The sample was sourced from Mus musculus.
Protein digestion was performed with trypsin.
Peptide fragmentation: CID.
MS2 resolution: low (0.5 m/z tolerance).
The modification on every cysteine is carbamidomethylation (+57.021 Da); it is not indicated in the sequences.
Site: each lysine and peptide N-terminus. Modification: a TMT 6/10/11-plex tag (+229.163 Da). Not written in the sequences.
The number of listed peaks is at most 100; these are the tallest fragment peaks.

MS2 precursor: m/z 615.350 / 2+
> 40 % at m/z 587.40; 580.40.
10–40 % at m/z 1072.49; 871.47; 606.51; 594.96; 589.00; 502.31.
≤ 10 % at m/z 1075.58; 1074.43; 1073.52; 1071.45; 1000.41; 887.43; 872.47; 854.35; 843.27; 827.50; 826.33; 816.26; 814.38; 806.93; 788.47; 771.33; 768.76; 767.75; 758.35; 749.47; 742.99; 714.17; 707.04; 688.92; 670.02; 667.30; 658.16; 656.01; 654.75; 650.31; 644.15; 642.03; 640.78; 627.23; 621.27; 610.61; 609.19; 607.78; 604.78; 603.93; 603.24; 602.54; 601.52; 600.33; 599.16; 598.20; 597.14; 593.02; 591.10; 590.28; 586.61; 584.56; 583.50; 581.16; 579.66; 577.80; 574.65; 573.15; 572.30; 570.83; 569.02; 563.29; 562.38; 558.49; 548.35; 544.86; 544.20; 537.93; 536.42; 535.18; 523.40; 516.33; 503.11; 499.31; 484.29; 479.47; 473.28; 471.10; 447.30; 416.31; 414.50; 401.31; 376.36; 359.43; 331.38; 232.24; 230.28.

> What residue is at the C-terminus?
K, lysine.

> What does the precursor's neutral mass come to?
From (m/z − 1.00728) × 2 we get 1228.685 Da.

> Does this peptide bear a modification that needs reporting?
No modifications to list.

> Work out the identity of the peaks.
376.36 is y1 +K | 523.40 is y2 +F | 580.40 is y3 +G | 667.30 is y4 +S | 871.47 is y6 +GF | 416.31 is b2 +EG | 535.18 is a3 | 606.51 is p-H2O++ | 872.47 is y6 isotope

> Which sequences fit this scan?
EGFSGFK (99%)

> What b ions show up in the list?
b2.

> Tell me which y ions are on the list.
y1, y2, y3, y4 and y6.

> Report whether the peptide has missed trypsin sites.
No site was missed.

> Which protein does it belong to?
F-box DNA helicase 1 (Fbh1, Q8K2I9), residues 815 to 821.